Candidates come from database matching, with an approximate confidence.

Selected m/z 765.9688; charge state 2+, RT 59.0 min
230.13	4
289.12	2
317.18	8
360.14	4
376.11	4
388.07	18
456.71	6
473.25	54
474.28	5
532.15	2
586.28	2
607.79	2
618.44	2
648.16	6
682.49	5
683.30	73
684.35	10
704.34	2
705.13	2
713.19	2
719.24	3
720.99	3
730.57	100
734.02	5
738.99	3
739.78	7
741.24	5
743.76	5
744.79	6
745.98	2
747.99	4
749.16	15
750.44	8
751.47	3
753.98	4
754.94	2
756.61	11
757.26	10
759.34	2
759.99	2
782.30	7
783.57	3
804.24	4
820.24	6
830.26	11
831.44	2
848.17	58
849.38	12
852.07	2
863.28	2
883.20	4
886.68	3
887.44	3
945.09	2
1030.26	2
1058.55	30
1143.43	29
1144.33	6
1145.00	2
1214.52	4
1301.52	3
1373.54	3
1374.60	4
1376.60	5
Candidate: (+229.16)-SAPYTVPLPK(+229.16)
Posterior probability: 99%
Calculated mass: 1529.9223 Da
Precursor mass error: +0.5 ppm
From protein: MICOS complex subunit Mic60 (Immt, Q8CAQ8)
Cleavage: one end was not made by the enzyme
Residues whose order the peaks leave open: P3-Y4
Interpreted peaks: 683.30 = y4, 848.17 = b6, 473.25 = y2, 1058.55 = b8, 1143.43 = y8, 388.07 = b2, 749.16 = b5, 756.61 = p-18^2, 830.26 = b6-18, 684.35 = y4 13C, 317.18 = b1, 782.30 = y5, 1144.33 = y8 13C, 648.16 = b4, 474.28 = y2 13C, 376.11 = y1, 1214.52 = y9, 360.14 = a2, 586.28 = y3, 831.44 = b6-18 13C, 289.12 = a1

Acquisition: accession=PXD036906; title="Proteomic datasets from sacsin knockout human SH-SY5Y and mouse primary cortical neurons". Sample source (organism): Mus musculus. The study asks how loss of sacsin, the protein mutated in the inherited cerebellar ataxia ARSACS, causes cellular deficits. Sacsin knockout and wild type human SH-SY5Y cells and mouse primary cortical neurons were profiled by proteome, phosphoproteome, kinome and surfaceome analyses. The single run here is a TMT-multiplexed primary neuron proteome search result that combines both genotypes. Cleaved with trypsin. Which fragmentation method? CID. Expect fragment mass errors of up to 0.5 m/z.